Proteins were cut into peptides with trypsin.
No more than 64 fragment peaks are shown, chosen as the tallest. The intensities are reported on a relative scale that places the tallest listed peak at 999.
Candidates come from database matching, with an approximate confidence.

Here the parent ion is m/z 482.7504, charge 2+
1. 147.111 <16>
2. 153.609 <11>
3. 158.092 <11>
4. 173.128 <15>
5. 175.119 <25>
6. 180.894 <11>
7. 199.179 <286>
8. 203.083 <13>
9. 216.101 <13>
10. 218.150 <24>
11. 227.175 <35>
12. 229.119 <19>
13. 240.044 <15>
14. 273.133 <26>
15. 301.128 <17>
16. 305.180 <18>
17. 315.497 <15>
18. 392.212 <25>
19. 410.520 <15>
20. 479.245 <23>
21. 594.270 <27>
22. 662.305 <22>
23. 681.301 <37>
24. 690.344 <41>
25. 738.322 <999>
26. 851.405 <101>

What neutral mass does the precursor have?
The value is 963.486 Da, the product of (m/z − 1.00728) and 2.

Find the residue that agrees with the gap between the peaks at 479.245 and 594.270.
The residue matching the gap of 115.025 is aspartate (D), residue mass 115.027.

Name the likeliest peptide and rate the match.
LIGSDSSSAK (confidence 99%)

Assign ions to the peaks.
| m/z | ion |
|---|---|
| 147.111 | y1 |
| 199.179 | a2 |
| 218.150 | y2 |
| 227.175 | b2 |
| 305.180 | y3 |
| 392.212 | y4 |
| 479.245 | y5 |
| 594.270 | y6 |
| 681.301 | y7 |
| 738.322 | y8 |
| 851.405 | y9 |

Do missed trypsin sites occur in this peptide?
No.

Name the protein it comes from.
Uncharacterized protein (AN1_LOCUS10671, A0A654F101), residues 97 to 106 (not unique: other genes encoding it, 2).